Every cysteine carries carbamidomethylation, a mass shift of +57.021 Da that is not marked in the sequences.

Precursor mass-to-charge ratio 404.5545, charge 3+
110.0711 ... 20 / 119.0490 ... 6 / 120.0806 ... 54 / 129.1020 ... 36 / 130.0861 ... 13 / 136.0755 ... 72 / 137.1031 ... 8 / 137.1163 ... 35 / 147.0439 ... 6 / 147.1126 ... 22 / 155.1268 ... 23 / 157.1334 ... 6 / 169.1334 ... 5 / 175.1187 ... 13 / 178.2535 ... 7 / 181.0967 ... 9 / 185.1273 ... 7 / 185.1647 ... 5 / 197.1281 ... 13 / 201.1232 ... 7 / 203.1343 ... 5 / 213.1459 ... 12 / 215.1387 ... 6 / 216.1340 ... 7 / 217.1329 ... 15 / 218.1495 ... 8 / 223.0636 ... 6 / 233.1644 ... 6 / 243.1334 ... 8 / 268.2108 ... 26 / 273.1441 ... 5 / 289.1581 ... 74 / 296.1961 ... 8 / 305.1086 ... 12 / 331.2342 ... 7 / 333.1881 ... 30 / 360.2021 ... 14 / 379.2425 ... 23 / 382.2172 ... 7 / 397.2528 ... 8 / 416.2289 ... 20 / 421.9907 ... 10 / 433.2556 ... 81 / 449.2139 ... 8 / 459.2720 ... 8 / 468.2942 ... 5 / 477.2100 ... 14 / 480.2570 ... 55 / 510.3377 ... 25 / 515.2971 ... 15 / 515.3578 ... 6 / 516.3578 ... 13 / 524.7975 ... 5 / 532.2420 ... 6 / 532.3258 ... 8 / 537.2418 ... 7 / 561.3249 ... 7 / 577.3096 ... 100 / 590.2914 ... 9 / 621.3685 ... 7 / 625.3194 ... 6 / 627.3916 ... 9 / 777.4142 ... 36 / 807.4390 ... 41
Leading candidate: YK(+8.01)DGTELELK(+8.01)
ID confidence: 85%
Could also be: n/a
Modifications: a heavy SILAC label on K2 and a heavy SILAC label on K10; Bonds covered: 5 of 9; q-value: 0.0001; Protein: Delta(14)-sterol reductase LBR (LBR, Q14739); Residues the ladder does not order: K2-E6
Ion assignments:
y1 +K(+8.01)	155.1268
y2 +L	268.2108
y3 +E	397.2528
y4 +L	510.3377
y9^2	524.7975
y1-H2O	137.1163
y3-H2O	379.2425
y5-H2O	621.3685
imm Y	136.0755

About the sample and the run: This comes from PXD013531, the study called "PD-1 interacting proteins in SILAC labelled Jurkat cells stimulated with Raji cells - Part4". The sample was sourced from Homo sapiens. Jurkat-PD-1-OST cells mixed with SILAC heavy (Lys8/Arg10) Raji cells plus SEE, lysed in n-dodecyl-β-maltoside, Strep-Tactin affinity purification, trypsin digestion; Orbitrap Fusion Lumos HCD data-dependent acquisition. Conditions of this sample: strain: Jurkat T cells with heavy-labelled Raji B cells; material: PD-1-OST affinity-purified complexes from cell lysate; extract: Strep-Tactin affinity purification. Enzyme used for proteolysis: trypsin. Data were collected on Orbitrap Fusion Lumos. Note that fragments of known charge are reported as if singly charged.